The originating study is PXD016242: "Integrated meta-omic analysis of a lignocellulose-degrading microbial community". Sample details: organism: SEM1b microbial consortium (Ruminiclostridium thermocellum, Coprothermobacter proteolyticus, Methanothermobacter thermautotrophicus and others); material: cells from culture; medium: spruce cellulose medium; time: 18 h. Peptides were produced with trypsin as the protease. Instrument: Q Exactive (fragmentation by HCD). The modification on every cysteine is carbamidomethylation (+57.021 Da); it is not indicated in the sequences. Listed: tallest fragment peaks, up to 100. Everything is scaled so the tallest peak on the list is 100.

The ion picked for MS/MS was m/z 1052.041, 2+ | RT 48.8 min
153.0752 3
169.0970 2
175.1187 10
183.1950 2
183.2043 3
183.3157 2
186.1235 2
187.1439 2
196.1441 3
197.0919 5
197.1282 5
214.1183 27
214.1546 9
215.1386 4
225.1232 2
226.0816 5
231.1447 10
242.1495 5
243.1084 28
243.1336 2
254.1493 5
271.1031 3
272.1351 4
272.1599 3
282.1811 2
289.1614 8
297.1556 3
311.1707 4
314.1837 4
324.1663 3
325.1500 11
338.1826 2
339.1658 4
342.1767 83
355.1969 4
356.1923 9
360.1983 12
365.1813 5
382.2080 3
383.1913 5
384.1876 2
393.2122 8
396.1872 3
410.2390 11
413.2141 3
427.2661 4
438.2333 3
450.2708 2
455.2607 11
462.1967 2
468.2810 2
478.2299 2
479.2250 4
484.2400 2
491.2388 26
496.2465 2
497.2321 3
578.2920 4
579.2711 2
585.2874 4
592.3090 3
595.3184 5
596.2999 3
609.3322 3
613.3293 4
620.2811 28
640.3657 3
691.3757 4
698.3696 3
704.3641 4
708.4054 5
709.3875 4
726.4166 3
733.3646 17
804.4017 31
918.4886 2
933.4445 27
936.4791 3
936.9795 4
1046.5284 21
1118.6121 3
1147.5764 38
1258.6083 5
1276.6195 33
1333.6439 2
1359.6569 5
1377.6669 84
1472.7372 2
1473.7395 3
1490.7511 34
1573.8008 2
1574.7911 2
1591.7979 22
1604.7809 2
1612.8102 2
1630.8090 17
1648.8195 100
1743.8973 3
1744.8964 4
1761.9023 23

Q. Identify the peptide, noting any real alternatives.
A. VNQIGTLTETLEAIEMANR
Match confidence: 99%

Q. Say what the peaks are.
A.
m/z 175.1187: y1
m/z 186.1235: a2
m/z 187.1439: internal-TL-CO
m/z 197.0919: b2-NH3
m/z 197.1282: internal-TL-H2O
m/z 214.1183: b2
m/z 214.1546: internal-QI-CO
m/z 215.1386: internal-TL
m/z 225.1232: internal-LE-H2O
m/z 242.1495: internal-QI
m/z 243.1084: internal-NQ
m/z 243.1336: internal-LE
m/z 254.1493: internal-IGT-H2O
m/z 272.1351: y2-NH3
m/z 272.1599: internal-IGT
m/z 289.1614: y2
m/z 314.1837: a3
m/z 324.1663: b3-H2O
m/z 325.1500: b3-NH3
m/z 342.1767: b3
m/z 356.1923: internal-NQI
m/z 360.1983: y3
m/z 413.2141: internal-NQIG
m/z 427.2661: a4
m/z 438.2333: b4-NH3
m/z 455.2607: b4
m/z 491.2388: y4
m/z 595.3184: b6-H2O
m/z 596.2999: b6-NH3
m/z 613.3293: b6
m/z 620.2811: y5
m/z 708.4054: b7-H2O
m/z 709.3875: b7-NH3
m/z 726.4166: b7
m/z 733.3646: y6
m/z 804.4017: y7
m/z 933.4445: y8
m/z 936.4791: y17-H2O²⁺
m/z 936.9795: y17-NH3²⁺
m/z 1046.5284: y9
m/z 1147.5764: y10
m/z 1258.6083: y11-H2O
m/z 1276.6195: y11
m/z 1359.6569: y12-H2O
m/z 1377.6669: y12
m/z 1472.7372: y13-H2O
m/z 1473.7395: y13-H2O iso1
m/z 1490.7511: y13
m/z 1573.8008: y14-H2O
m/z 1574.7911: y14-H2O iso1
m/z 1591.7979: y14
m/z 1630.8090: y15-H2O
m/z 1648.8195: y15
m/z 1761.9023: y16